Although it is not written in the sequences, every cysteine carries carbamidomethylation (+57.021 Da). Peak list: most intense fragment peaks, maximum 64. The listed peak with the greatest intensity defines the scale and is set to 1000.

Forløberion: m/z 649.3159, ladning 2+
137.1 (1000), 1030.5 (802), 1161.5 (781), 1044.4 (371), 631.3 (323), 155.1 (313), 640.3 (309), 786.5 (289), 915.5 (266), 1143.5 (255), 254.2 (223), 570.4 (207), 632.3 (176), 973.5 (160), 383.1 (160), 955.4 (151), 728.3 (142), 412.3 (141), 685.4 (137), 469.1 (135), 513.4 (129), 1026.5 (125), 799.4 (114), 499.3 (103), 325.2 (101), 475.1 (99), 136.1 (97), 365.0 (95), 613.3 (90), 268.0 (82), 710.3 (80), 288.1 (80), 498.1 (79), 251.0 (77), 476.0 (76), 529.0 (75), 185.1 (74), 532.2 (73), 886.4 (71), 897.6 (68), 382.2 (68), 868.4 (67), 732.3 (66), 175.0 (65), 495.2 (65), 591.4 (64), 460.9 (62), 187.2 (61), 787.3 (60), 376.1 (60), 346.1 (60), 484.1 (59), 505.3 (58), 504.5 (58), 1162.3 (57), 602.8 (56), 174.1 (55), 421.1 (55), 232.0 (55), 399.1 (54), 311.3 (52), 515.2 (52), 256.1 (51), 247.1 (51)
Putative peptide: K(+8.01)MDETDASSAVK(+8.01)
Est. probability: 0.99
Alternative assignments: none in contention
Modifications: a heavy SILAC label on K1 and a heavy SILAC label on K12 | Elemental formula: C39[13C]12H88N10[15N]4O22S | Theoretical neutral mass: 1296.6202 Da | Precursor mass error: -2.3 ppm | Cleavages seen: 11 of 11 | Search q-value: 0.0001 | Neutral mass: 1296.617 Da
Matched peaks:
155.1	y_1
254.2	y_2
325.2	y_3
412.3	y_4
499.3	y_5
570.4	y_6
685.4	y_7
786.5	y_8
915.5	y_9
1030.5	y_10
1161.5	y_11
268.0	b_2
383.1	b_3
613.3	b_5
728.3	b_6
799.4	b_7
886.4	b_8
973.5	b_9
1044.4	b_10
1143.5	b_11
137.1	y_1-H2O
897.6	y_9-H2O
495.2	b_4-NH3
710.3	b_6-H2O
868.4	b_8-H2O
955.4	b_9-H2O
1026.5	b_10-H2O
640.3	parent-H2O^2
787.3	y_8 isotope
1162.3	y_11 isotope

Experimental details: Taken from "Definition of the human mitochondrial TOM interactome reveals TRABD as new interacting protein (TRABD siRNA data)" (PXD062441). Origin (species): Homo sapiens. Digested with trypsin. Fragmentation was carried out by HCD, with Orbitrap Ascend as the instrument. Expect fragment mass errors of up to 0.5 m/z.